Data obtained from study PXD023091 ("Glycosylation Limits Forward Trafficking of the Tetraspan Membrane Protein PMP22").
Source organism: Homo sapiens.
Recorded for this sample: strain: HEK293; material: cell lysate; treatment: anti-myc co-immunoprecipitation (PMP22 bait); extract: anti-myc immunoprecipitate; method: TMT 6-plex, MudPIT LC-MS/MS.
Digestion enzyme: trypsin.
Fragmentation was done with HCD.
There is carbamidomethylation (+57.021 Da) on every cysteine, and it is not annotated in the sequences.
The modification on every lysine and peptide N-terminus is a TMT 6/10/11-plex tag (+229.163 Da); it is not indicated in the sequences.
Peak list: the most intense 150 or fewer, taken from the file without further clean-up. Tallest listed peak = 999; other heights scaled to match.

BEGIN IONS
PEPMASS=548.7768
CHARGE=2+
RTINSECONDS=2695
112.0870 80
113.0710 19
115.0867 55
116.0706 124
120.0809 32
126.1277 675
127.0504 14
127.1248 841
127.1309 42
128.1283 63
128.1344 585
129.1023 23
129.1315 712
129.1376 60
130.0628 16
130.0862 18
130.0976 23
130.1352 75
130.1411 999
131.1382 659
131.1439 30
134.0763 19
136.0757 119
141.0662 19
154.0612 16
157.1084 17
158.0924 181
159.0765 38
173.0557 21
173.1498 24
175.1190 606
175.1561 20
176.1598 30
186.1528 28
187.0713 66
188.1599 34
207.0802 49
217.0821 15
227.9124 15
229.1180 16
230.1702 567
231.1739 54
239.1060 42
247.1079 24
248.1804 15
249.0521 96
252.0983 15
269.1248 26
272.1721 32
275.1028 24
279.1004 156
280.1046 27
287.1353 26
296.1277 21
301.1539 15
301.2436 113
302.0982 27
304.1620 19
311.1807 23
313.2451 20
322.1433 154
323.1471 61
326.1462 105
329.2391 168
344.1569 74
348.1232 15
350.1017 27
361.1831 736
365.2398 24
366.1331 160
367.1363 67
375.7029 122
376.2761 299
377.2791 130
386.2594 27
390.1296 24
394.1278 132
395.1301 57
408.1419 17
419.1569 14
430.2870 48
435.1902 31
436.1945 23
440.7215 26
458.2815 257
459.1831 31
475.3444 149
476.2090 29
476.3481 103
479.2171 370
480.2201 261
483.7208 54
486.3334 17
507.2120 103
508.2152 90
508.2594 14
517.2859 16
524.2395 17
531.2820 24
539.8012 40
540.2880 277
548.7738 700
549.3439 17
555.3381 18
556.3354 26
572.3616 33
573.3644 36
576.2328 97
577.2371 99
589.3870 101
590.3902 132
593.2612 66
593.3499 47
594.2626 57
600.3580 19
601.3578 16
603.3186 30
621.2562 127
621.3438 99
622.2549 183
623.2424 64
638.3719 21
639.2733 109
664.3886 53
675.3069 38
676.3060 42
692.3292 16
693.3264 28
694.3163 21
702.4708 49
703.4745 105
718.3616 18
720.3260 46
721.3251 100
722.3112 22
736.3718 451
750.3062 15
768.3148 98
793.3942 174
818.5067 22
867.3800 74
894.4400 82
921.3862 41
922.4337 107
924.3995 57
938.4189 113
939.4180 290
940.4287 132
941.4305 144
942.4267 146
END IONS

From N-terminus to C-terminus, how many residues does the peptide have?
It contains 7 residues.

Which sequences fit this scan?
VEYDGER [very strong, 99%]

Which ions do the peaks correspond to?
175.1190 y1, 304.1620 y2, 361.1831 y3, 476.2090 y4, 639.2733 y5, 768.3148 y6, 329.2391 b1, 458.2815 b2, 621.3438 b3, 736.3718 b4, 793.3942 b5, 922.4337 b6, 157.1084 y1-18, 158.0924 y1-17, 287.1353 y2-17, 344.1569 y3-17, 459.1831 y4-17, 750.3062 y6-18, 718.3616 b4-18, 301.2436 a1, 430.2870 a2, 593.3499 a3, 894.4400 a6, 548.7738 precursor^2+, 302.0982 DGE internal, 390.1296 EYD-18 internal, 408.1419 EYD internal, 112.0870 immonium R-17, 136.0757 immonium Y, 230.1702 intact tag, 126.1277 reporter ion, 127.1248 reporter ion, 127.1309 reporter ion, 128.1283 reporter ion, 128.1344 reporter ion, 129.1315 reporter ion, 129.1376 reporter ion, 130.1352 reporter ion, 130.1411 reporter ion, 131.1382 reporter ion, 131.1439 reporter ion, 231.1739 intact tag iso1

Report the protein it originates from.
Serine/threonine-protein kinase PLK1 (PLK1, P53350), residues 201 to 207.